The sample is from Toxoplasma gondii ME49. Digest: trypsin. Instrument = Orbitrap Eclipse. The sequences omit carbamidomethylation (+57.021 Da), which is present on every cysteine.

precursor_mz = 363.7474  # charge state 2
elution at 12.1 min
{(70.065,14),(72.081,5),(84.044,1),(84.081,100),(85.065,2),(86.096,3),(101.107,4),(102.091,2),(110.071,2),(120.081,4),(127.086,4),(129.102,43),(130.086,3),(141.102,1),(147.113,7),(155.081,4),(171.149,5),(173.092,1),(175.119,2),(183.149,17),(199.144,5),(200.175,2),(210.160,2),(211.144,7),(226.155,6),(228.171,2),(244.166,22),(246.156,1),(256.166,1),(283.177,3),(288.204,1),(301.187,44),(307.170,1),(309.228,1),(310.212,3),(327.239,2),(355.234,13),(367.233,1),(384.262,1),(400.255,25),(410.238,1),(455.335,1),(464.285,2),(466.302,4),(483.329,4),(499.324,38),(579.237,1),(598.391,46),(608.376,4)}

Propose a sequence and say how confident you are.
KVVVGPK (confident)

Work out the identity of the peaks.
immonium K-NH3	84.08
y6+	598.39
y3+	301.19
y1-H2O+	129.10
y5+	499.32
y4+	400.26
y2+	244.17
immonium P	70.07
prec-NH3++	355.23
b2-NH3+	211.14
y1+	147.11
y2-H2O+	226.16
immonium V	72.08
internal VV	199.14
internal VV-CO	171.15
internal GP	155.08
b5+	483.33
b5-NH3+	466.30
a1+	101.11
internal GP-CO	127.09
y3-H2O+	283.18
b3-NH3+	310.21
y1-NH3+	130.09
b3+	327.24
b2-H2O+	210.16
b2+	228.17
a2+	200.18
a5+	455.34
internal VVG	256.17
b3-H2O+	309.23

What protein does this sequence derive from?
Ribosomal protein RPS4 (RPS4, A0A125YYJ1), residues 177 to 183.

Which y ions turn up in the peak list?
y1, y2, y3, y4, y5 and y6.

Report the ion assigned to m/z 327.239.
You are looking at b3+ at m/z 327.239, which corresponds to the first 3 residues (KVV), charge 1+.